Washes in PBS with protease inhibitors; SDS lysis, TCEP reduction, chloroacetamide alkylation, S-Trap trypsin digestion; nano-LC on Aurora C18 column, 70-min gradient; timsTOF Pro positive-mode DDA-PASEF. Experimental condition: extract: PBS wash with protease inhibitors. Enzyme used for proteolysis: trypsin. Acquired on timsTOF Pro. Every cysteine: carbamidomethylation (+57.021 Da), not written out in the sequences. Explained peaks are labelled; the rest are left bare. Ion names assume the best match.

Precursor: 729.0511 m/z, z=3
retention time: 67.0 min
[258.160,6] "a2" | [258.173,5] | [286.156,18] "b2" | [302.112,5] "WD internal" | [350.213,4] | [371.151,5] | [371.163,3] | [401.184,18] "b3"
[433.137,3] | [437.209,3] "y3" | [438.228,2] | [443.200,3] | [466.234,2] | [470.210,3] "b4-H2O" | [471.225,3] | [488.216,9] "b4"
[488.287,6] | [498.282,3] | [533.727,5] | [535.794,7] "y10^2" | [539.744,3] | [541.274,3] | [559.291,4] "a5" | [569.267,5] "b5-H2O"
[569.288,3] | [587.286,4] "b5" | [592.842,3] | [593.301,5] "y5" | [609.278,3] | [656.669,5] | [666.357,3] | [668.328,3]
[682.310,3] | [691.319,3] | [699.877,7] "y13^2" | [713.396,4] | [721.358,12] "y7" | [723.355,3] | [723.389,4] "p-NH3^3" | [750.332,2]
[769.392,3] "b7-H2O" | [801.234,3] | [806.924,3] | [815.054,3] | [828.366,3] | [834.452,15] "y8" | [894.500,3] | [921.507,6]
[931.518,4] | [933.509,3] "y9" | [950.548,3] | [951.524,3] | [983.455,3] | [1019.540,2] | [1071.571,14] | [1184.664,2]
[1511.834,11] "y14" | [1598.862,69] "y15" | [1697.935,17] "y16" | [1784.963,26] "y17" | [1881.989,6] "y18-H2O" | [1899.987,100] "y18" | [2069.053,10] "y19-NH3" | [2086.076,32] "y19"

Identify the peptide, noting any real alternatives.
- VWDSVSLNTLHVIGAGVFDR 0.99

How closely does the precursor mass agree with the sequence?
m/z (calc) = 729.0515; error = -0.6 ppm.

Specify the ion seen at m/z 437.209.
The peak at m/z 437.209 is assigned to y3, which represents the last 3 residues (FDR), charge 1+.